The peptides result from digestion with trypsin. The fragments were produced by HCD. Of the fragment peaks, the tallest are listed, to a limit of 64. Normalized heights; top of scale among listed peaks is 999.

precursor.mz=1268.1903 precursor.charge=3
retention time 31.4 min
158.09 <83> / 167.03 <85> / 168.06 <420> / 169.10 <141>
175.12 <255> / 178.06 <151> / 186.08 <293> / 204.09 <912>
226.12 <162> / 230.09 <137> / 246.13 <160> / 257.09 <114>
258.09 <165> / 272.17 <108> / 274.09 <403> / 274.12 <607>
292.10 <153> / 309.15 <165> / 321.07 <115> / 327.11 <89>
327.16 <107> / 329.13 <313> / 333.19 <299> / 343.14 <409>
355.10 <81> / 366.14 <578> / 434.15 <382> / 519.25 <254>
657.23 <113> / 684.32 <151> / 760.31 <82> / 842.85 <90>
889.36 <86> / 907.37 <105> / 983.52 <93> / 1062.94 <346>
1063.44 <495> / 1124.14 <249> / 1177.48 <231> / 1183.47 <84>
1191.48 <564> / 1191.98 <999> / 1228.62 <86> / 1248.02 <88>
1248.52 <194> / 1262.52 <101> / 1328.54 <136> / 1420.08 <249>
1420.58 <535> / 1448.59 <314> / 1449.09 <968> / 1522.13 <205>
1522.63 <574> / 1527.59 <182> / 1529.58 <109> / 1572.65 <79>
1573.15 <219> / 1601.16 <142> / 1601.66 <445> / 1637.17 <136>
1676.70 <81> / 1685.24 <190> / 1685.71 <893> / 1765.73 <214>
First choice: LC[Carbamidomethyl]C[Carbamidomethyl]PAGTFGPSC[Carbamidomethyl]LPC[Carbamidomethyl]PGGTERPC[Carbamidomethyl]GGYGQC[Carbamidomethyl]EGEGTR [0.90]
Modifications: carbamidomethylation on C2, carbamidomethylation on C3, carbamidomethylation on C12, carbamidomethylation on C15, carbamidomethylation on C23 and carbamidomethylation on C29 | Chemical formula: C153H236N48O54S6 | Theoretical neutral mass: 3801.5521 Da | Bonds covered: 14 of 34 | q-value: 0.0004 | Observed mass: 3801.549 Da | Residues the ladder does not order: L1-C2, P4-A5, P10-C12, P14-C15, P16-R21, P22-E30, G31-E32, G33-T34
Peak annotations:
158.09 <83> <y1-NH3> / 167.03 <85> <n/a> / 168.06 <420> <n/a> / 169.10 <141> <n/a>
175.12 <255> <y1> / 178.06 <151> <n/a> / 186.08 <293> <n/a> / 204.09 <912> <n/a>
226.12 <162> <int PAG> / 230.09 <137> <n/a> / 246.13 <160> <a2> / 257.09 <114> <n/a>
258.09 <165> <n/a> / 272.17 <108> <n/a> / 274.09 <403> <n/a> / 274.12 <607> <b2>
292.10 <153> <n/a> / 309.15 <165> <n/a> / 321.07 <115> <n/a> / 327.11 <89> <n/a>
327.16 <107> <int PAGT> / 329.13 <313> <int C[Carbamidomethyl]PA> / 333.19 <299> <y3> / 343.14 <409> <n/a>
355.10 <81> <n/a> / 366.14 <578> <n/a> / 434.15 <382> <b3> / 519.25 <254> <y5>
657.23 <113> <n/a> / 684.32 <151> <n/a> / 760.31 <82> <b7> / 842.85 <90> <n/a>
889.36 <86> <b8-H2O> / 907.37 <105> <b8> / 983.52 <93> <n/a> / 1062.94 <346> <y20^2>
1063.44 <495> <y20^2 M+1> / 1124.14 <249> <n/a> / 1177.48 <231> <n/a> / 1183.47 <84> <n/a>
1191.48 <564> <y22^2> / 1191.98 <999> <y22^2 M+1> / 1228.62 <86> <n/a> / 1248.02 <88> <y23^2>
1248.52 <194> <y23^2 M+1> / 1262.52 <101> <prec-NH3^3> / 1328.54 <136> <n/a> / 1420.08 <249> <y26^2>
1420.58 <535> <y26^2 M+1> / 1448.59 <314> <y27^2> / 1449.09 <968> <y27^2 M+1> / 1522.13 <205> <y28^2>
1522.63 <574> <y28^2 M+1> / 1527.59 <182> <y14> / 1529.58 <109> <n/a> / 1572.65 <79> <y29^2>
1573.15 <219> <y29^2 M+1> / 1601.16 <142> <y30^2> / 1601.66 <445> <y30^2 M+1> / 1637.17 <136> <n/a>
1676.70 <81> <y32-NH3^2> / 1685.24 <190> <n/a> / 1685.71 <893> <n/a> / 1765.73 <214> <n/a>